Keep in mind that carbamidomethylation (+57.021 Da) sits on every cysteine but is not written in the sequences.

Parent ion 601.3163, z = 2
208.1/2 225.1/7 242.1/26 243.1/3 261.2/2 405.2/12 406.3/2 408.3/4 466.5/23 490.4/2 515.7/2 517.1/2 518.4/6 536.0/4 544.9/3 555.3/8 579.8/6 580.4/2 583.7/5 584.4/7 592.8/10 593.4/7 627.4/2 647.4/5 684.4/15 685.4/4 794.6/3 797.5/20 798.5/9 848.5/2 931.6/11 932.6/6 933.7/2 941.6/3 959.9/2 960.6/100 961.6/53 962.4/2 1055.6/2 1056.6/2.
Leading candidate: LQYIEFFNK [0.99]
Modified residues: none
Error: +0.1 ppm
Matched intensity: 74%
Bonds covered: 8 of 8
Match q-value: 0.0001
Observed mass: 1200.618 Da
Peak labels: 225.1 = b2-17, 242.1 = b2, 261.2 = y2, 405.2 = b3, 406.3 = b3 isotope, 408.3 = y3, 490.4 = a4, 518.4 = b4, 544.9 = y8^2+, 555.3 = y4, 647.4 = b5, 684.4 = y5, 685.4 = y5 isotope, 794.6 = b6, 797.5 = y6, 798.5 = y6 isotope, 941.6 = b7, 960.6 = y7, 961.6 = y7 isotope, 1055.6 = b8

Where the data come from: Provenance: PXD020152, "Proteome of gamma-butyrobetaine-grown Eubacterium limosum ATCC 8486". The sample originates from Eubacterium limosum. Recorded for this sample: strain: ATCC 8486; genome: CP019962.1; material: cells; treatment: gamma-butyrobetaine as growth substrate; dose: 50 mM; medium: defined anaerobic low salt medium. Digestion was done with trypsin. MS used: Orbitrap Fusion. The fragment scans are low resolution (about ±0.5 m/z).